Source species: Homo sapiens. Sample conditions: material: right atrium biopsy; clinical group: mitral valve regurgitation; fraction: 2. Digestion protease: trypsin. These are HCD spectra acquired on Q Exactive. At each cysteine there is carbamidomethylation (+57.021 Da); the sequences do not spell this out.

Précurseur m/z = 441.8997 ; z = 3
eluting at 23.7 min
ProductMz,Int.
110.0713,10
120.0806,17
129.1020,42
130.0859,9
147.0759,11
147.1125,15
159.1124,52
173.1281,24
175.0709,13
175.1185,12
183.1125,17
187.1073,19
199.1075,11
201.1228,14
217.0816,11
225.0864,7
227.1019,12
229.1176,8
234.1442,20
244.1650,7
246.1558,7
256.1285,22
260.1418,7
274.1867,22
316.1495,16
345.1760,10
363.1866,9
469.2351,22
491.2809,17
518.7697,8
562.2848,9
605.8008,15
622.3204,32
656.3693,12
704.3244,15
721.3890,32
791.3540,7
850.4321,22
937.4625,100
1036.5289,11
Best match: ISSVSEVMKESK (prob. 0.99)
PTMs: none
Chemical formula: C55H98N14O21S
Calculated mass: 1322.6752 Da
Precursor mass error: +1.6 ppm
Protein match: MICOS complex subunit MIC60 (IMMT, Q16891)
Position in protein: 111-122
Species: Homo sapiens
Assignments:
m/z 129.10: y_1-H2O
m/z 130.09: y_1-NH3
m/z 147.08: SS-CO internal
m/z 147.11: y_1
m/z 159.11: SV-CO internal
m/z 173.13: a_2
m/z 175.07: SS internal
m/z 183.11: b_2-H2O
m/z 187.11: SV internal
m/z 201.12: b_2
m/z 217.08: SE internal
m/z 229.12: EV internal
m/z 234.14: y_2
m/z 260.14: MK internal
m/z 316.15: VSE internal
m/z 345.18: y_3-H2O
m/z 363.19: y_3
m/z 469.24: y_8^2+
m/z 491.28: y_4
m/z 518.77: y_9^2+
m/z 562.28: y_10^2+
m/z 605.80: y_11^2+
m/z 622.32: y_5
m/z 721.39: y_6
m/z 850.43: y_7
m/z 937.46: y_8
m/z 1036.53: y_9